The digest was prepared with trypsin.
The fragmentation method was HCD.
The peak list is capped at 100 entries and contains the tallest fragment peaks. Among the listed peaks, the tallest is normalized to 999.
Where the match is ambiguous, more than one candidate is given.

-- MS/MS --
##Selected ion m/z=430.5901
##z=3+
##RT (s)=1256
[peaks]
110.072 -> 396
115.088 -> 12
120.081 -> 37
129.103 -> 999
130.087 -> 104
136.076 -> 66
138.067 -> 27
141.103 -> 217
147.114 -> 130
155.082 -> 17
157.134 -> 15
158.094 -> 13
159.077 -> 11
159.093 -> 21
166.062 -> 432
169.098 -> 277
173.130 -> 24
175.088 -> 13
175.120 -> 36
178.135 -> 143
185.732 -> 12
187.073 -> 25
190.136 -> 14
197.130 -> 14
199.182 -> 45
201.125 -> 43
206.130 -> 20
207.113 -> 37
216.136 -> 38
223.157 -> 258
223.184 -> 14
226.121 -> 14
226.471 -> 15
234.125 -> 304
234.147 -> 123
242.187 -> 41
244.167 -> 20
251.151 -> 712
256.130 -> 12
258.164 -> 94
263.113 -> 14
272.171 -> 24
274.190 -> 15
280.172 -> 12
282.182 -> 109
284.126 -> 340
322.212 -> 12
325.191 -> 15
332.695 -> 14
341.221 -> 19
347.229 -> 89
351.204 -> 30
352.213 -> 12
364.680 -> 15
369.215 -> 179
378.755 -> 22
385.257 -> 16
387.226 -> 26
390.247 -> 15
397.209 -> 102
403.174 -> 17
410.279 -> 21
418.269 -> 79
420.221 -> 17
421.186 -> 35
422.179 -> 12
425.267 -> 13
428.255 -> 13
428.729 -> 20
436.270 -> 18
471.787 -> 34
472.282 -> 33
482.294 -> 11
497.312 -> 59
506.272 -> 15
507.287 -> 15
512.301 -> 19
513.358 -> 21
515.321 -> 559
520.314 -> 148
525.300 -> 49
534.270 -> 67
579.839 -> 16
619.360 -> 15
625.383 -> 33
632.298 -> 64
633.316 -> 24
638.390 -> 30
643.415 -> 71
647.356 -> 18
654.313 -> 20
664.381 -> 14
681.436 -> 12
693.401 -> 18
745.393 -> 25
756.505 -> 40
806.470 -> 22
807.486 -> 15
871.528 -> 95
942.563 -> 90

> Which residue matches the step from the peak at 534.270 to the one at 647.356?
The difference is 113.086, which corresponds to leucine or isoleucine (L/I), residue mass 113.084.

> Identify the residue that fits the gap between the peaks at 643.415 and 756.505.
gap=113.090; residue=leucine or isoleucine (L/I); residue mass=113.084

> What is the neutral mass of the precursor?
Mass (neutral) 1288.748 Da, computed as (m/z − 1.00728) × 3.

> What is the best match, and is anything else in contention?
LHPADLKPALSK
Match confidence: confident

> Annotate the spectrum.
110.07 → immonium H
129.10 → y1-H2O
130.09 → y1-NH3
141.10 → PA-CO internal
147.11 → y1
159.08 → AD-CO internal
169.10 → PA internal
187.07 → AD internal
201.13 → y4-NH3 2+
216.14 → y2-H2O
223.16 → a2
234.15 → y2
242.19 → LK internal
251.15 → b2
258.16 → y5 2+
282.18 → PAL internal
284.13 → PAD internal
322.21 → y6 2+
347.23 → y3
369.22 → PALS internal
378.76 → y7 2+
397.21 → PADL internal
410.28 → LKPA internal
418.27 → y4
421.19 → HPAD internal
428.26 → ADLK internal
436.27 → y8 2+
471.79 → y9 2+
497.31 → y5-H2O
506.27 → a5
515.32 → y5
520.31 → y10 2+
534.27 → b5
579.84 → y11-H2O 2+
619.36 → a6
643.42 → y6
647.36 → b6
756.51 → y7
871.53 → y8
942.56 → y9